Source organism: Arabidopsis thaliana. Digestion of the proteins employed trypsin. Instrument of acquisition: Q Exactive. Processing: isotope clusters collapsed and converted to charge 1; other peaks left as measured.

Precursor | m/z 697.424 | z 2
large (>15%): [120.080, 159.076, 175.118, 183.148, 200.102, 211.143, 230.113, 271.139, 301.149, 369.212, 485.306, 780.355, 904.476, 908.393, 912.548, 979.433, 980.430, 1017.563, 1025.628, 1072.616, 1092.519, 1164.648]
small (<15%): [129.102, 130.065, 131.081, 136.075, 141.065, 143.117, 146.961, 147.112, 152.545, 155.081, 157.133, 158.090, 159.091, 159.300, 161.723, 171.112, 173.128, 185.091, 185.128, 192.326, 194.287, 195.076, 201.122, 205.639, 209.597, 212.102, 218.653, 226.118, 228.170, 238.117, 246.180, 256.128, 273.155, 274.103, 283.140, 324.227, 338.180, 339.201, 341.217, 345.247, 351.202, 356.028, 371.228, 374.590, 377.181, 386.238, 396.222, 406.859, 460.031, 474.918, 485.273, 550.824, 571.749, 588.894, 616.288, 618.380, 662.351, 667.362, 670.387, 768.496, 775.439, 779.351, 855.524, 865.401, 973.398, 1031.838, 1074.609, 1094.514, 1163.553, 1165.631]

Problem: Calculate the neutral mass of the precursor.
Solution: 1392.833 Da = 2 × (m/z − 1.00728).

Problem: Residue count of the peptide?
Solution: It contains 14 residues.

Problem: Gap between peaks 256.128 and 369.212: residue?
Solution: The spacing comes out at 113.084. That corresponds to leucine or isoleucine (L/I), residue mass 113.084.

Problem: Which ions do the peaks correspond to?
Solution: y1 = 147.112; y4 = 485.306; y7 = 768.496; y8 = 855.524; y9 = 912.548; y10 = 1025.628; b2 = 159.076; b3 = 256.128; b4 = 369.212; y1-H2O = 129.102; y3-NH3 = 371.228; b2-H2O = 141.065; b3-H2O = 238.117; b4-H2O = 351.202; a2 = 131.081; a4 = 341.217; int(PIL) = 324.227; int(PQL) = 339.201

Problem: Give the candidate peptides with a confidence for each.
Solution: GTPILGSALVPQLK, 0.99

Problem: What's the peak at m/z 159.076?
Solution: The peak at m/z 159.076 comes from b2, that is, the first 2 residues (GT), charge 1+.

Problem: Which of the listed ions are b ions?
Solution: b2, b3 and b4.

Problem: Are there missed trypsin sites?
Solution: No.

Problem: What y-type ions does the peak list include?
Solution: y1, y4, y7, y8, y9 and y10.